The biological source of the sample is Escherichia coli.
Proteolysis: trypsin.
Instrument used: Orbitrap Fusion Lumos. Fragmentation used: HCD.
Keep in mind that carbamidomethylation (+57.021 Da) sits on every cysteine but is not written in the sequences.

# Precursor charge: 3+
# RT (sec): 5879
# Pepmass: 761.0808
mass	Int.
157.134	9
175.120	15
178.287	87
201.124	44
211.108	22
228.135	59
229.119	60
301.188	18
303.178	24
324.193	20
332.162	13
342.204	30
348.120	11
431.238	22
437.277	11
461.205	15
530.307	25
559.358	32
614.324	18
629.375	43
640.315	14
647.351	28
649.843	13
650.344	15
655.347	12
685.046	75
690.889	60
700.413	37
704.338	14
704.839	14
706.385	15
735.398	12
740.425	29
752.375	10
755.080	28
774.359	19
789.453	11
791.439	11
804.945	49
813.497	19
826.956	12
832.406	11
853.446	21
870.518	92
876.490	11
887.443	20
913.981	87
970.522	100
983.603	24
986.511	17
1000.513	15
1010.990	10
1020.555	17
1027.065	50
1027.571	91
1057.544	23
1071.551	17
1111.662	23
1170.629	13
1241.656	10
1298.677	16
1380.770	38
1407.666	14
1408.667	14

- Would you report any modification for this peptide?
  Yes. What should be reported: dioxidation on W5 and oxidation on M16.

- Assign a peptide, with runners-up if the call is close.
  {"EVILW(+31.99)EVPLLAVISEM(+15.99)VHR": "highly likely, 90%"}

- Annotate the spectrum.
  y1 at 175.120, a2 at 201.124, b2-H2O at 211.108, b2 at 229.119, b3-H2O at 324.193, internal-LW(+31.99) at 332.162, b3 at 342.204, internal-W(+31.99)E at 348.120, b4-H2O at 437.277, internal-LW(+31.99)E at 461.205, y16^3 at 647.351, b5-H2O at 655.347, y17^3 at 685.046, y12^2 at 690.889, y13^2 at 740.425, precursor-H2O^3 at 755.080, y6 at 774.359, y14^2 at 804.945, y7 at 887.443, y15^2 at 913.981, y16^2 at 970.522, y8 at 986.511, y17^2 at 1027.065, y17^2 iso1 at 1027.571, y9 at 1057.544, y10 at 1170.629, y12 at 1380.770